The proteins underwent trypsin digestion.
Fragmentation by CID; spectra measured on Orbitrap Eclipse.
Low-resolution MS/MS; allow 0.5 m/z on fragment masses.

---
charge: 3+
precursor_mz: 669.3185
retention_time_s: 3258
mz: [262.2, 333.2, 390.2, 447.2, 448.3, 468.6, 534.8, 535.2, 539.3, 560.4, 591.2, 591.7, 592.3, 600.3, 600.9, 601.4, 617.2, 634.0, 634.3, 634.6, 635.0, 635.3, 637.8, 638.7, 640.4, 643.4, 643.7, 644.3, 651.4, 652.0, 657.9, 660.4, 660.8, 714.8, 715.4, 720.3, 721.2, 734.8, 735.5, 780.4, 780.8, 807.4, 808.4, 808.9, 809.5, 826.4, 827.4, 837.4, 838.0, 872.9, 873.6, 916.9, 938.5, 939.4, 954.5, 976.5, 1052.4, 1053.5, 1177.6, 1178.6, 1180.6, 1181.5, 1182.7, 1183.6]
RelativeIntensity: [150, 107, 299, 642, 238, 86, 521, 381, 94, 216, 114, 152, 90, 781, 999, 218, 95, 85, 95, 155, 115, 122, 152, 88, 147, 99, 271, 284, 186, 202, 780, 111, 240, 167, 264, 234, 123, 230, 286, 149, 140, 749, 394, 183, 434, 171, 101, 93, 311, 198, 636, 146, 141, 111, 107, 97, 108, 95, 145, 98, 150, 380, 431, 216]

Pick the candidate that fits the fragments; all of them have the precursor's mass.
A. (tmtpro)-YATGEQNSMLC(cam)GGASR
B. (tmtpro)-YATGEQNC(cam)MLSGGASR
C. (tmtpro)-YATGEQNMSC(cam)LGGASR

Result: C, (tmtpro)-YATGEQNMSC(cam)LGGASR. Matched b and y ions stand at 15 for A, 14 for B and 17 for C.

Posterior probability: 0.99
Fragment assignments: 262.2 is y2, 333.2 is y3, 390.2 is y4, 447.2 is y5, 448.3 is y5 iso1, 534.8 is b7(2+), 539.3 is b2, 560.4 is y6, 600.3 is b8(2+), 635.0 is b9-H2O(2+), 640.4 is b3, 643.7 is b9(2+), 714.8 is b10-H2O(2+), 720.3 is y7, 721.2 is y7 iso1, 734.8 is y14(2+), 780.4 is b11(2+), 807.4 is y8, 808.4 is y8 iso1, 808.9 is b12(2+), 826.4 is b5, 827.4 is b5 iso1, 837.4 is b13(2+), 872.9 is b14(2+), 938.5 is y9, 954.5 is b6, 1052.4 is y10, 1180.6 is y11, 1181.5 is b8-H2O